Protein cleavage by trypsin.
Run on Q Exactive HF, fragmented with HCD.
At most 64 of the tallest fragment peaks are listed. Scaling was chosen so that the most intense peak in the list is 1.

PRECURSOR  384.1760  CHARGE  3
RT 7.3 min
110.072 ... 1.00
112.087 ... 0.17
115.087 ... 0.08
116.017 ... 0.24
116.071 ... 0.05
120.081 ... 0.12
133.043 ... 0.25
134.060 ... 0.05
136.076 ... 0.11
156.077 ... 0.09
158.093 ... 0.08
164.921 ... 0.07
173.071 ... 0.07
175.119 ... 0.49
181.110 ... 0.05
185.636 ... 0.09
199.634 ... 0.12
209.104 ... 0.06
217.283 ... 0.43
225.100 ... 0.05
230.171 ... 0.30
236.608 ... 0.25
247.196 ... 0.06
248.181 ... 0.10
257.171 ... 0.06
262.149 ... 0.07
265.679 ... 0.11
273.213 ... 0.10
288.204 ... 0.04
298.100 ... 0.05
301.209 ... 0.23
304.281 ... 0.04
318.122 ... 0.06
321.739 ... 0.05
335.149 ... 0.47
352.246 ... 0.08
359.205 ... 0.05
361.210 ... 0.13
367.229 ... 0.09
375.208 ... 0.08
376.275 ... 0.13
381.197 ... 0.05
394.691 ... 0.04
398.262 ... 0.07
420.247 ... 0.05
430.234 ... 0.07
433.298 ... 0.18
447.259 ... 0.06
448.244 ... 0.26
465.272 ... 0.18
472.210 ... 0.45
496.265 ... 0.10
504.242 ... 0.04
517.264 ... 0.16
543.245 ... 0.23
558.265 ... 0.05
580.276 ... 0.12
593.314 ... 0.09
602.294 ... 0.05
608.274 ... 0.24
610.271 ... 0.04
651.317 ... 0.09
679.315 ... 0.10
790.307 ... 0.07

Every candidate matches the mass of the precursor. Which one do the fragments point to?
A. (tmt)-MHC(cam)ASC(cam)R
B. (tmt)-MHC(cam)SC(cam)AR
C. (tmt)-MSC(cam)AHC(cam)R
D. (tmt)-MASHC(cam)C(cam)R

C = (tmt)-MSC(cam)AHC(cam)R. b and y ions matched in the spectrum: 4 for A, 3 for B, 10 for C and 4 for D.

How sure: near certain
Assigned peaks: 110.072 is immonium H; 112.087 is immonium R-NH3; 133.043 is immonium C(cam); 158.093 is y1-NH3; 175.119 is y1; 181.110 is internal AH-CO; 209.104 is internal AH; 230.171 is intact tag; 236.608 is y3(2+); 298.100 is internal HC(cam); 318.122 is y2-NH3; 335.149 is y2; 361.210 is b1; 420.247 is a2; 430.234 is b2-H2O; 448.244 is b2; 472.210 is y3; 543.245 is y4; 580.276 is a3; 608.274 is b3; 651.317 is a4; 679.315 is b4; 790.307 is y6